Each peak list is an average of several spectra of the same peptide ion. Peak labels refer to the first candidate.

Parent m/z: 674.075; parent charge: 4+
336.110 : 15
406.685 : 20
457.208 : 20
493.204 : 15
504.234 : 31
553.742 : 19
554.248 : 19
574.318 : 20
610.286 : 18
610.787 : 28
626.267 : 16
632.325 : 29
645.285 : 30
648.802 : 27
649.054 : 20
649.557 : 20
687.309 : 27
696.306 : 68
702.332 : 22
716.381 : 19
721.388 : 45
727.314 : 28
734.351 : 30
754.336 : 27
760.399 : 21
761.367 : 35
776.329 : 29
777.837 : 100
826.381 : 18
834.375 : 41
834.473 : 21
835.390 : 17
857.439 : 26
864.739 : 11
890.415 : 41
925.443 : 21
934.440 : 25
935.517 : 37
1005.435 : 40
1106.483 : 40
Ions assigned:
y4 504.234
y5 632.325
y6 761.367
y7 890.415
y8 1005.435
y9 1106.483
y9++ 553.742
y10++ 610.286
y12++ 696.306
y13++ 777.837
y14++ 834.375
y16++ 934.440
y19+++ 734.351
y22+++ 864.739
y22++++ 648.802
b4 493.204
b6 727.314
b7 826.381
b8++ 457.208
y12-H2O++ 687.309
y16-H2O++ 925.443
internal-YGD 336.110
internal-PYMPH 626.267
y9++ M+1 554.248
y22++++ M+1 649.054
Possible identities:
  TPYMPHVSLLYGDLTDEEKEEAR | secure
PTMs: none; Elemental formula: C118H181N29O41S; Theoretical neutral mass: 2692.2690 Da; Explained intensity: 67%; Backbone bonds with an ion: 15 of 22; Residues the ladder does not order: P2-M4, P5-H6, G12-D13, E20-R23

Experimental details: This one is from Zea mays. Fragmentation mode: CID.